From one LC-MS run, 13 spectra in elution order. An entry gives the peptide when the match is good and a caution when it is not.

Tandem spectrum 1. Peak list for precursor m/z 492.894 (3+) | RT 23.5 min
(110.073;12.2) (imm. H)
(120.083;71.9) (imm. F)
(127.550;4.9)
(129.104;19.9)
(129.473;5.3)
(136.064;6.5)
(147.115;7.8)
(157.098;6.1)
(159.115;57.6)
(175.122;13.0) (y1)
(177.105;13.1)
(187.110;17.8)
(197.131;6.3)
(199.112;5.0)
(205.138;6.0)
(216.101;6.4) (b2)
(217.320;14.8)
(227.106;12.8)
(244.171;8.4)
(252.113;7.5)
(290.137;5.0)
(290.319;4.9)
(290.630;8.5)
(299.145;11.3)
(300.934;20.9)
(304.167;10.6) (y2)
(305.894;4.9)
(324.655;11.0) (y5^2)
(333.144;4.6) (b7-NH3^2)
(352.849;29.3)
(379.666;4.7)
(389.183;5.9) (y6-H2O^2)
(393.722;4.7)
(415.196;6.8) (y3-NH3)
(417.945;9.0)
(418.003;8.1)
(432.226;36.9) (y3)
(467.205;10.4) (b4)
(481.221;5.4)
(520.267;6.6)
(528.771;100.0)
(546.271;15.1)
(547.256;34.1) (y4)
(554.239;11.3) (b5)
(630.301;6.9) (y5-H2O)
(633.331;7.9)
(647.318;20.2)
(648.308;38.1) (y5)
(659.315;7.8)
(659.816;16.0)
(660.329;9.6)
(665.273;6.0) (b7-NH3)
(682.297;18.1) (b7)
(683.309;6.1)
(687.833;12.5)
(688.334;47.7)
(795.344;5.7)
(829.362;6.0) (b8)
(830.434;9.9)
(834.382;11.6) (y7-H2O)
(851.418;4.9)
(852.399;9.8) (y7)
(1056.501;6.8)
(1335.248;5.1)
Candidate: TNHNSAGFTN(deam)QER (highly likely)
Calculated mass: 1475.6389 Da
Intensity explained: 36%
Bonds covered: 10 of 12
Order not shown by the fragments: T1-N2, H3-N4

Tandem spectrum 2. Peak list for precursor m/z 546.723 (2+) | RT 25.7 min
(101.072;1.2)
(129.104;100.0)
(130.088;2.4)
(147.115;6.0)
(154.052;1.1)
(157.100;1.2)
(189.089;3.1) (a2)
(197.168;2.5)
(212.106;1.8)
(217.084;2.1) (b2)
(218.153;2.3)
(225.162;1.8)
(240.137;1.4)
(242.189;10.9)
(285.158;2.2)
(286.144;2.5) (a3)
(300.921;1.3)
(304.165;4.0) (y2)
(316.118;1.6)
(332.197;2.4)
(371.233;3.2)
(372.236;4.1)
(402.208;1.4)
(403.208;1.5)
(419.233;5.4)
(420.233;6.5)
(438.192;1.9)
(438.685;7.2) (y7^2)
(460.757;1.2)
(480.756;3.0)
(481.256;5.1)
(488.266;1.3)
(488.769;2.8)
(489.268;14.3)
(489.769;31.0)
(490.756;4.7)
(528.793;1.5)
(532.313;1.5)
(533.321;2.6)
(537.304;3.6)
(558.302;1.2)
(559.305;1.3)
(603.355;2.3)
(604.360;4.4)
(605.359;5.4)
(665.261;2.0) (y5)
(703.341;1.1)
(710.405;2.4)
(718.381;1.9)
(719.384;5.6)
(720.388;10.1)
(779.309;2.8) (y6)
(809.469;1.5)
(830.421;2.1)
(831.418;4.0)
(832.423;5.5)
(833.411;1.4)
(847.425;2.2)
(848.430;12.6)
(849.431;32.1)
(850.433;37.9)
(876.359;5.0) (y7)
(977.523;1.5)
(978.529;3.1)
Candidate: SEPNMN(deam)DER (about even)

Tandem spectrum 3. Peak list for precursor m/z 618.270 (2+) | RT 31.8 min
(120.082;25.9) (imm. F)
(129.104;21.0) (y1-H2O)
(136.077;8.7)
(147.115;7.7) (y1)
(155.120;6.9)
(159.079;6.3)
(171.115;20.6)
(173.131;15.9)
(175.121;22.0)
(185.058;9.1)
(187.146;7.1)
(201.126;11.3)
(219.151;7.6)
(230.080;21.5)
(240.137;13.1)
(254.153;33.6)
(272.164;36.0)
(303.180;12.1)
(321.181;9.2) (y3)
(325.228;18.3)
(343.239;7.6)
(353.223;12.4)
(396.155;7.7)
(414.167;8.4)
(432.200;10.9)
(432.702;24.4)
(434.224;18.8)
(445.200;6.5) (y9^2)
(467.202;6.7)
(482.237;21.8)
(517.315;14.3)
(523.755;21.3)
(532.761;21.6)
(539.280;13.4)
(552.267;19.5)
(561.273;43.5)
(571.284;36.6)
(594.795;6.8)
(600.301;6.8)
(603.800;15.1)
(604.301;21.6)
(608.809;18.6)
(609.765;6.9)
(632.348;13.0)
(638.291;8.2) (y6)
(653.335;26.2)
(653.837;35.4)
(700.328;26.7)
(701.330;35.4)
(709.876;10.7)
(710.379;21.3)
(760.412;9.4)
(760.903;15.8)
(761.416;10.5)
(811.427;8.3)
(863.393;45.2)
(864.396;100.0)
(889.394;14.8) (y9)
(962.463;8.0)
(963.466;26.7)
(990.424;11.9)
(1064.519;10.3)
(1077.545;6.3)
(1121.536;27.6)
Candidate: (fo)-NGFGGHAMDSSK (less likely)

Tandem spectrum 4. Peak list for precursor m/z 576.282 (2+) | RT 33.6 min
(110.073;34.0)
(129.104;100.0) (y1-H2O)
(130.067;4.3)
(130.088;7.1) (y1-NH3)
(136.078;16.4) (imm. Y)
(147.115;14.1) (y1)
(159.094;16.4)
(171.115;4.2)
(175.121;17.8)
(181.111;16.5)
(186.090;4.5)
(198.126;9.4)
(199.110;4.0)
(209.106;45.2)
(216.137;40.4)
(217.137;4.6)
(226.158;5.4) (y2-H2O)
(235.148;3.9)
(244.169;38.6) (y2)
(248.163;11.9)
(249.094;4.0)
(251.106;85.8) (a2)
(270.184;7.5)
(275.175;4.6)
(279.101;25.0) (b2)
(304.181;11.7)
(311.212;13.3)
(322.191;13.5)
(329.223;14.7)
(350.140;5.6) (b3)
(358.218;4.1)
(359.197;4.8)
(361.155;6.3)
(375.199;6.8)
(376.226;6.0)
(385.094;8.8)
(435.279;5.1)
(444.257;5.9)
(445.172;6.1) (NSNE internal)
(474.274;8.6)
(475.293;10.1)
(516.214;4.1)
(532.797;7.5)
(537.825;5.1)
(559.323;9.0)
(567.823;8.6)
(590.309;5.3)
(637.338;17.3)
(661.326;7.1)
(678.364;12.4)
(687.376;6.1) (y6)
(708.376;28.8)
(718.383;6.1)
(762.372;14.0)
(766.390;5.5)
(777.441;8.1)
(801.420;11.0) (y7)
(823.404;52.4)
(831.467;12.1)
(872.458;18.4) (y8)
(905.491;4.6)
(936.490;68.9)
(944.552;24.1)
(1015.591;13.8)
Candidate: DYANSNEIPK as its M+1 isotope (almost certain)
Calculated mass: 1149.5302 Da
Intensity explained: 34%
Bonds covered: 5 of 9
Order not shown by the fragments: D1-Y2, S5-I8

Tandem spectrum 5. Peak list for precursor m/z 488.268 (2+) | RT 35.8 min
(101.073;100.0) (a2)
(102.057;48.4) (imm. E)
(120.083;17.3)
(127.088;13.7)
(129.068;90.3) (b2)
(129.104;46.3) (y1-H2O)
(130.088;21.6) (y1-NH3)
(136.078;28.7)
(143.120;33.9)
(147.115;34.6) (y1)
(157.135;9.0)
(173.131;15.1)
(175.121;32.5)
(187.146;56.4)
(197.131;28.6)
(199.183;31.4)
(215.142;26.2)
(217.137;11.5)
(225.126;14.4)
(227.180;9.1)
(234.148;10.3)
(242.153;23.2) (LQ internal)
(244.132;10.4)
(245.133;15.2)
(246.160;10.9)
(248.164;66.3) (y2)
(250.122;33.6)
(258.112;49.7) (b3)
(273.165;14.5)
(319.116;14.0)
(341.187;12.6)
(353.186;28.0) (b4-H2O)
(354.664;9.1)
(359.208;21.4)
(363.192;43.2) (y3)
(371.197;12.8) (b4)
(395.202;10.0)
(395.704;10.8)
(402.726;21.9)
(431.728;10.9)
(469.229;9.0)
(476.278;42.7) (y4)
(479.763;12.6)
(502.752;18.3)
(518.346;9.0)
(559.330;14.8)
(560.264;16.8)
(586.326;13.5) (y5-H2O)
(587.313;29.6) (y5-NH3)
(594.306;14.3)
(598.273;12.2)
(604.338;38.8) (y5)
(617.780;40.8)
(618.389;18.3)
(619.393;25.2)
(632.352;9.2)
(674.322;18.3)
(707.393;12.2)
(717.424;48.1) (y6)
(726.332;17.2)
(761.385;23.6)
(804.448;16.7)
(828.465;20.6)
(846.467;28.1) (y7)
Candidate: GAELQIDTK as its M+1 isotope (almost certain)
Calculated mass: 973.5080 Da
Intensity explained: 48%
Bonds covered: 7 of 8
Species: Leuconostoc gasicomitatum
Order not shown by the fragments: G1-A2

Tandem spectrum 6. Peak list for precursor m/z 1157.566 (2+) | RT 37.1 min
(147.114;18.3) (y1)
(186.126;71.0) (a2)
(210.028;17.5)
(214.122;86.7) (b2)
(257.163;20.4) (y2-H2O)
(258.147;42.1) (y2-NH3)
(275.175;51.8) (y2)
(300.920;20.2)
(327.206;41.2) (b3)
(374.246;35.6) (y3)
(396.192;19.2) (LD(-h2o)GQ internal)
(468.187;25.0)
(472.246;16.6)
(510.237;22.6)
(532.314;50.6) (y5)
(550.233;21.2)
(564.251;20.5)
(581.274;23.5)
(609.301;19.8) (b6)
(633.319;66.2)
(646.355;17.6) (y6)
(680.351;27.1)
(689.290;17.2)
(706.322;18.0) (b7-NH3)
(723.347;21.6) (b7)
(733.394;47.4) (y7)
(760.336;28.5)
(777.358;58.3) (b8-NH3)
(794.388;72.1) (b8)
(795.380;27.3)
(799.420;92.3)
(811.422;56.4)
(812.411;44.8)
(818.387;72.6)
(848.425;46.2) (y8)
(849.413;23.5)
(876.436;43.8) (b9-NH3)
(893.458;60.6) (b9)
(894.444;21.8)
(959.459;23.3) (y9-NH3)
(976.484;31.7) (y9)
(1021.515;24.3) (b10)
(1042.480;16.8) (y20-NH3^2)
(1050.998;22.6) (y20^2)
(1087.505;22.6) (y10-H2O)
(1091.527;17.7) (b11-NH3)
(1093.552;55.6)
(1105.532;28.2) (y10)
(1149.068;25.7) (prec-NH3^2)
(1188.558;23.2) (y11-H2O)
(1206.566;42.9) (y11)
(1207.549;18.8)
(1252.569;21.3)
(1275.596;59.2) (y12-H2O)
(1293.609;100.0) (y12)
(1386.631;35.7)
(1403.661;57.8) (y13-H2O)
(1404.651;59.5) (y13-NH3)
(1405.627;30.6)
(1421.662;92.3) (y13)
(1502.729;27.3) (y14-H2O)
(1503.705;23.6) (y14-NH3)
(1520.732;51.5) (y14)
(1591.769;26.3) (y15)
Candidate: NVLD(-h2o)GQNAVQSTEQDSNGTVQK (highly likely)
Calculated mass: 2313.0833 Da
Intensity explained: 67%
Bonds covered: 17 of 21
Order not shown by the fragments: N1-V2, D4-Q6, G18-T19

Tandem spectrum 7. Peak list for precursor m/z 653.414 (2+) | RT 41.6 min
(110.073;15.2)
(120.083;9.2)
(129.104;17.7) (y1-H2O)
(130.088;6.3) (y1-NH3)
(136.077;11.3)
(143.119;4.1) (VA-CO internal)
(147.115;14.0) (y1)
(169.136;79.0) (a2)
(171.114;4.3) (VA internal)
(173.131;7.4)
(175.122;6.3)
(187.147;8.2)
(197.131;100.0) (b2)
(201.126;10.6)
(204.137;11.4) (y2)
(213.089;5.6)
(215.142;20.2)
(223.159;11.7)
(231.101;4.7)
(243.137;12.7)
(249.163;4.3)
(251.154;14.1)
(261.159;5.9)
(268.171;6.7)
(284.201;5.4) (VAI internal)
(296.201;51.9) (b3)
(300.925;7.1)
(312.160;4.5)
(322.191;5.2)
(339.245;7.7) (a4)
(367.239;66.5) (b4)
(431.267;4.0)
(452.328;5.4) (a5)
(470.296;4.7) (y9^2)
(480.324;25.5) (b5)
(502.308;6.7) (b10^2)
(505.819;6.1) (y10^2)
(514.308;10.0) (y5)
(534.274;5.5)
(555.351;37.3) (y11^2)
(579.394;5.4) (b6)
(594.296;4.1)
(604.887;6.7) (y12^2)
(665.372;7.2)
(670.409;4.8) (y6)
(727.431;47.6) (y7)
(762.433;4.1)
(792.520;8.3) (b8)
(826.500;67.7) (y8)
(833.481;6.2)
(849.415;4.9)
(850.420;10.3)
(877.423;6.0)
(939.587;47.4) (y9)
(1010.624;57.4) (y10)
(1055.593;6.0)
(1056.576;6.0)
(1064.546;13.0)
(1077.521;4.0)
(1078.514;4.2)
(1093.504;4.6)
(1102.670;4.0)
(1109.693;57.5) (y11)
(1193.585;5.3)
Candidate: PVVAIVGRPNVGK (almost certain)
Calculated mass: 1304.7929 Da
Intensity explained: 74%
Bonds covered: 11 of 12
Order not shown by the fragments: P9-N10

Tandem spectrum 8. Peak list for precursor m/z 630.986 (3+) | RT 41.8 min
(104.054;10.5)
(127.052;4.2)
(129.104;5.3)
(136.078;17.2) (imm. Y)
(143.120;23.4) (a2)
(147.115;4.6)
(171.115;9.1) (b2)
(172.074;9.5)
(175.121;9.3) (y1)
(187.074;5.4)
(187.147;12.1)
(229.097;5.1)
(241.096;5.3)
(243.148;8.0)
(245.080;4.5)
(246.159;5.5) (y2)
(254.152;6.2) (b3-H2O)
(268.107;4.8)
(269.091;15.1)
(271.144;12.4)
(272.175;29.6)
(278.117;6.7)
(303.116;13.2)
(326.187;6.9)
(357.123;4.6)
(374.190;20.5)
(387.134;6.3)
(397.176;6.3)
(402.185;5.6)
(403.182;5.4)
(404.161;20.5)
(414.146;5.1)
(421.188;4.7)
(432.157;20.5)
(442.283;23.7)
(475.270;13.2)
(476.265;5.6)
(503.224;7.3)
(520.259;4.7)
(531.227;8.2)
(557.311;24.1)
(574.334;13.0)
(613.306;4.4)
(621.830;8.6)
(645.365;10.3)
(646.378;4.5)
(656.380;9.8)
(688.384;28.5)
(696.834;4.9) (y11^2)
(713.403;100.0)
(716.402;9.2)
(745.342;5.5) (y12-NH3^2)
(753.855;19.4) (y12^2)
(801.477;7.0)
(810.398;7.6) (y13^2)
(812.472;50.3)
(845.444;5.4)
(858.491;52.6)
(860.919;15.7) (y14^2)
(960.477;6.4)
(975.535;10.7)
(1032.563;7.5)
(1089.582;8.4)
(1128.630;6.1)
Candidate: GITINTSH(cam)IEYETEAR (less likely) / GITINTSHIE(cam)YETEAR (less likely)
Positional isomers that this scan does not fully resolve.

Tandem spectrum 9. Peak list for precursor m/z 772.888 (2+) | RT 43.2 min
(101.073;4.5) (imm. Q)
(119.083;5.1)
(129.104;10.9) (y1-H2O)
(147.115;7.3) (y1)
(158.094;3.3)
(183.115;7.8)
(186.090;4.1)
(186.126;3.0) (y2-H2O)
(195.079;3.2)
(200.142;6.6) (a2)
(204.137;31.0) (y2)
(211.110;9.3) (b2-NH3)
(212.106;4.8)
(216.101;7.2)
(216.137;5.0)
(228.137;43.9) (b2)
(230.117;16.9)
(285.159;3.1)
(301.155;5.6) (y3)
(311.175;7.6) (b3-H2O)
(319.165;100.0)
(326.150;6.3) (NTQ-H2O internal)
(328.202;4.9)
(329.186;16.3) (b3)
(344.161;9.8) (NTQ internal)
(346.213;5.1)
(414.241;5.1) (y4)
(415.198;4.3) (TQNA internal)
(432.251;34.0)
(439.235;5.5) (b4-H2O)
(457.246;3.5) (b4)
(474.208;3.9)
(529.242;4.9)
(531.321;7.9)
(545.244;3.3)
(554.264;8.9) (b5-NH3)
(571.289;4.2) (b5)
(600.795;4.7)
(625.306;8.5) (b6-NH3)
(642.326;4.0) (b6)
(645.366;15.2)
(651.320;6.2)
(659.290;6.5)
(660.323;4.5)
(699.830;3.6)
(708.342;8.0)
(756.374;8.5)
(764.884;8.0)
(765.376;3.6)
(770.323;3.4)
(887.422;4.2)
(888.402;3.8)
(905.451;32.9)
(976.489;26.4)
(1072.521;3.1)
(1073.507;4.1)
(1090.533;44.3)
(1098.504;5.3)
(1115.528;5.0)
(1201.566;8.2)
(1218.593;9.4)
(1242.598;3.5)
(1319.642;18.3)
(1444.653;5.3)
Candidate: INTQNAM(ox)ENVIN(-nh3)GK (less likely)

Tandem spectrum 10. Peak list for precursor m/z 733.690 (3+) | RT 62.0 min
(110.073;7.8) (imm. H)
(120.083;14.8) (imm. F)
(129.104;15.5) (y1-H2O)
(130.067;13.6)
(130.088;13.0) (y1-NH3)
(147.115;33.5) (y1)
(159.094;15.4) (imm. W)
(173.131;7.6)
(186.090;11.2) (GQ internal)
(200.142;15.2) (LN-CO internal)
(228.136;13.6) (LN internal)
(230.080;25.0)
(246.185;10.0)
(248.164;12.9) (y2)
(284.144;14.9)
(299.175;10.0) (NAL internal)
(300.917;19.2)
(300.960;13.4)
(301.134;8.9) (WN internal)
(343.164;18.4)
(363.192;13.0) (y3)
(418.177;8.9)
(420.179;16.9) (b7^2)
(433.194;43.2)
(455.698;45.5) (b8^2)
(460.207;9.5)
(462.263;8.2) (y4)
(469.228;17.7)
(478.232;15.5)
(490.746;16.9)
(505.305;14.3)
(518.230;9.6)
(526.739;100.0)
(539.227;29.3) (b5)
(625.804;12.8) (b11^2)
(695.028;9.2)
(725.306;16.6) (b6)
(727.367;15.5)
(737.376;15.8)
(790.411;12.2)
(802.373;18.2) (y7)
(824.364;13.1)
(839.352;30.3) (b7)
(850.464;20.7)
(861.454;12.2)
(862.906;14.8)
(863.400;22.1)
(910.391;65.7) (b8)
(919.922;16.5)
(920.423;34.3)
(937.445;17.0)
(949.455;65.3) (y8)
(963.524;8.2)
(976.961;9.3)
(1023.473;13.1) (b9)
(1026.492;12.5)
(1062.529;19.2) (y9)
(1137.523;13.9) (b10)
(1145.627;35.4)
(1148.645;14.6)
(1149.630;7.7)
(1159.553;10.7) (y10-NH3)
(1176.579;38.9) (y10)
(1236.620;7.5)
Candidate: HGQSEWNALNLFN(-nh3)GWVDTK (more likely than not)

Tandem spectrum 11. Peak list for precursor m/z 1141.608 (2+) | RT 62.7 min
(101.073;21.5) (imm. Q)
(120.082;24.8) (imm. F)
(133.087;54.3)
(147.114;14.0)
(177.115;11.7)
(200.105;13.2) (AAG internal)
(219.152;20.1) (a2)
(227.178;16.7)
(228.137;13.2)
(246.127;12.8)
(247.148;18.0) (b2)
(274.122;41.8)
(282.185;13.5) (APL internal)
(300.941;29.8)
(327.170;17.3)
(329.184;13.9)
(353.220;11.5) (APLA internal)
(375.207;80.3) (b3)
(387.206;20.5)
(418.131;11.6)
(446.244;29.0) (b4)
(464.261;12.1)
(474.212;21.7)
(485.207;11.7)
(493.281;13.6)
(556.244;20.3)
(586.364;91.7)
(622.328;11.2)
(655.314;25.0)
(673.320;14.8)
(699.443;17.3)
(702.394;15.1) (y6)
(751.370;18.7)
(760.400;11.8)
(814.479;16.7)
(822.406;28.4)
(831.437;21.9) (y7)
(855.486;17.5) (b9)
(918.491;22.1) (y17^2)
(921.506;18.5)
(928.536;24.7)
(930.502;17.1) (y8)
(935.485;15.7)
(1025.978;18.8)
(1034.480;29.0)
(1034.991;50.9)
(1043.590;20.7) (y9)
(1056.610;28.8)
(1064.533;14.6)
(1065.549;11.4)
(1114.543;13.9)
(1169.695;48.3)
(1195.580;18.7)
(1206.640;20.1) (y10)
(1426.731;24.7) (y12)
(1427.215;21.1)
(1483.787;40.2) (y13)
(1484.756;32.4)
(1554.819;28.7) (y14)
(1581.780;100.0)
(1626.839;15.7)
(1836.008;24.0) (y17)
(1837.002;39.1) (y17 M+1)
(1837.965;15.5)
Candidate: FVQAPLAAGGYYLVETAQNLR as its M+1 isotope (highly likely)
Calculated mass: 2280.1903 Da
Intensity explained: 33%
Bonds covered: 11 of 20
Order not shown by the fragments: F1-V2, P5-A7, G10-Y11, T16-R21

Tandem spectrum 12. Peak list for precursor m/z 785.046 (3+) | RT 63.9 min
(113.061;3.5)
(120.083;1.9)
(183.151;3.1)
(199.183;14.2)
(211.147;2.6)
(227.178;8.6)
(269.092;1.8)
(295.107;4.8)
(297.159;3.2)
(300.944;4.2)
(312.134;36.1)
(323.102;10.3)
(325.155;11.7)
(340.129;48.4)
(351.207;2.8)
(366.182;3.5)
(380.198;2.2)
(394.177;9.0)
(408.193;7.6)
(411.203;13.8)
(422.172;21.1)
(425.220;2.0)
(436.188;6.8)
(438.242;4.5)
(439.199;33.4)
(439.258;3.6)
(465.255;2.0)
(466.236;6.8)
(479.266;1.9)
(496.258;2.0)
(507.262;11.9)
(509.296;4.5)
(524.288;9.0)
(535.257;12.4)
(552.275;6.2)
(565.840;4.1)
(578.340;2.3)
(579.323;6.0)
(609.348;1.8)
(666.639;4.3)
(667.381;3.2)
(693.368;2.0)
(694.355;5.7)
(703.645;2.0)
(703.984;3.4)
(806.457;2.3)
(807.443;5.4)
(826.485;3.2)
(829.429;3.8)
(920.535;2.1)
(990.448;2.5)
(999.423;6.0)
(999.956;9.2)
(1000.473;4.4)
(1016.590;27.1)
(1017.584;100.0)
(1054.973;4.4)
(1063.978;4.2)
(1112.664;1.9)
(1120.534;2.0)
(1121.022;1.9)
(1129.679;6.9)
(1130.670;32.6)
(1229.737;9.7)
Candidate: no peptide assigned

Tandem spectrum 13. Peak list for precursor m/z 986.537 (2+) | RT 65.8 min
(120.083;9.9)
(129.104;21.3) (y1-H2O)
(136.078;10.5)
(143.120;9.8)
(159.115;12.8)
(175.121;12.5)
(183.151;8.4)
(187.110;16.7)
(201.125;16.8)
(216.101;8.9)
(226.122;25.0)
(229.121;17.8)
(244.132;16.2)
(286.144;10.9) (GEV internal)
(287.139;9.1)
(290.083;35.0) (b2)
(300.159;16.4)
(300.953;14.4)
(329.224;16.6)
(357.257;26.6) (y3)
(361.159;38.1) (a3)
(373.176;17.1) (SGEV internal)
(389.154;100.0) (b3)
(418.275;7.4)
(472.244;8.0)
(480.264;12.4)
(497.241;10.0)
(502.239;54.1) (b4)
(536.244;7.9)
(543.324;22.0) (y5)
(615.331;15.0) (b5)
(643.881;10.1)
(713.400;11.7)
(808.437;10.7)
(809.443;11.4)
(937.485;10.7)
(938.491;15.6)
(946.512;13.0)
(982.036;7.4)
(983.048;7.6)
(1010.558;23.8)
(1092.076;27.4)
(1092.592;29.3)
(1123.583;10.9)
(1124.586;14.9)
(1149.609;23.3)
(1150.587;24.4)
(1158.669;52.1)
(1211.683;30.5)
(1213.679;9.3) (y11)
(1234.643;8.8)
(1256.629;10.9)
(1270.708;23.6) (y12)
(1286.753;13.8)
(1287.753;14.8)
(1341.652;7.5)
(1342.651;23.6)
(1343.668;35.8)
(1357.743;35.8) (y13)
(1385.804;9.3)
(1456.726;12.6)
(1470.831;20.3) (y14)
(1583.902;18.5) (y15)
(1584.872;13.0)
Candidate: (fo)-M(ox)NVLLSGEVTELVGEPLK (about even)

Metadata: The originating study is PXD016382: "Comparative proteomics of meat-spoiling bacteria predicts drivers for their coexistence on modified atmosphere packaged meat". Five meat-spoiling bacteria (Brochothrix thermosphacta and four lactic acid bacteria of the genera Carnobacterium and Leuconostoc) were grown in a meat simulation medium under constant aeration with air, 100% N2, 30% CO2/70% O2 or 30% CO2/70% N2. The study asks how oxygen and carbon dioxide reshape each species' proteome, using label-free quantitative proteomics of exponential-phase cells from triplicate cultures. Recorded for this sample: material: bacterial cells; medium: meat simulation medium; time: exponential growth phase. Digestion enzyme: trypsin. Which instrument and fragmentation? Q Exactive HF-X and HCD.